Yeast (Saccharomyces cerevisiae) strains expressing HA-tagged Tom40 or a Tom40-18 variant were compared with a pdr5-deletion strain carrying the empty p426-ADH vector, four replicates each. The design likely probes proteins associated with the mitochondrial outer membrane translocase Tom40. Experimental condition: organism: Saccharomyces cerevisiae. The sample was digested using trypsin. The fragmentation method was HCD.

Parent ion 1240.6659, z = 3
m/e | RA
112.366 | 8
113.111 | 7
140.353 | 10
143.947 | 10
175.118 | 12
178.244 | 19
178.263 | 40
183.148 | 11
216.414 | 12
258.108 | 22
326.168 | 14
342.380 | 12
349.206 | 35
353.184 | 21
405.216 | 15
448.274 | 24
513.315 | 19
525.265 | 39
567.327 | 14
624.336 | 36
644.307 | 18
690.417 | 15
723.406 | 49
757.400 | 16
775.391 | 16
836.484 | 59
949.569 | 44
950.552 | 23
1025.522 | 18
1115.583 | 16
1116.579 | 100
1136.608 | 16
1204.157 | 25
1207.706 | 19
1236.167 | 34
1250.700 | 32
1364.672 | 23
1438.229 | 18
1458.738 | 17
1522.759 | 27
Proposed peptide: EQIYQIFTLLPPTTQVVLLSATM[Oxidation]PN[Deamidated]DVLEVTTK, 0.85 / another sequence or form, 0.15
Formula: C169H275N37O54S | Monoisotopic mass: 3718.9631 Da | Precursor error: +3.4 ppm | Intensity explained: 52% | Backbone bonds with an ion: 10 of 32 | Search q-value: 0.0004 | Precursor neutral mass: 3718.976 Da
Matched peaks:
  258.108 b2
  349.206 y3
  353.184 b3-18
  405.216 int QIY
  448.274 y4
  525.265 int PPTTQ
  624.336 int PPTTQV
  644.307 b5-18
  690.417 y6
  757.400 b6-18
  775.391 b6
  1116.579 y10
  1136.608 b9
  1204.157 y23-64^2+
  1236.167 y23^2+
  1364.672 y12
  1458.738 y14-64
  1522.759 y14